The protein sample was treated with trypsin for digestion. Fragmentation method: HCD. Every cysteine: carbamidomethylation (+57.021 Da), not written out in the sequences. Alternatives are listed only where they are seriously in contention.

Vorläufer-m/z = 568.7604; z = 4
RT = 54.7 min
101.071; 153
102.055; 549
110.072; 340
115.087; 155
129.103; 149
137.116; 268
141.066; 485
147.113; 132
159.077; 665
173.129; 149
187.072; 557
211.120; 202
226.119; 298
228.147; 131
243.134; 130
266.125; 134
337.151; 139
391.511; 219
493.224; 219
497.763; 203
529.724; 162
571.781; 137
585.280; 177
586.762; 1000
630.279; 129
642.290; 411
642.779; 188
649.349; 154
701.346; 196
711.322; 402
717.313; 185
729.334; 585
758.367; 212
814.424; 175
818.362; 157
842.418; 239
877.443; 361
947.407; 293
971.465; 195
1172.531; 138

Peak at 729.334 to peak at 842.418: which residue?
The gap is 113.084, which matches leucine or isoleucine (L/I), residue mass 113.084.

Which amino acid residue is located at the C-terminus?
K = lysine.

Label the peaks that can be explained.
y1 = 147.11, y5 = 493.22, y6 = 630.28, y7 = 717.31, y8 = 818.36, y9 = 947.41, y11 = 1172.53, y11^2 = 586.76, y11^3 = 391.51, b2 = 228.15, b5 = 585.28, b7 = 729.33, b8 = 842.42, b9 = 971.47, y1-18 = 129.10, y10-17^2 = 529.72, y12-17^2 = 642.78, b2-17 = 211.12, b7-18 = 711.32, a8 = 814.42, internal-EG-28 = 159.08, internal-EG = 187.07, internal-PQ = 226.12, internal-LE = 243.13, Imm-Q = 101.07, Imm-E = 102.06, Imm-H = 110.07

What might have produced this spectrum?
- ARPMEGSLEEPQETSHSGSDK, 0.99

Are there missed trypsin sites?
Missed cleavages: none.

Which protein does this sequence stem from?
Regulator of nonsense transcripts 3A (UPF3A, Q9H1J1), residues 323 to 343.

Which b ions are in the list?
b2, b5, b7, b8 and b9.

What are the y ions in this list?
y1, y5, y6, y7, y8, y9 and y11.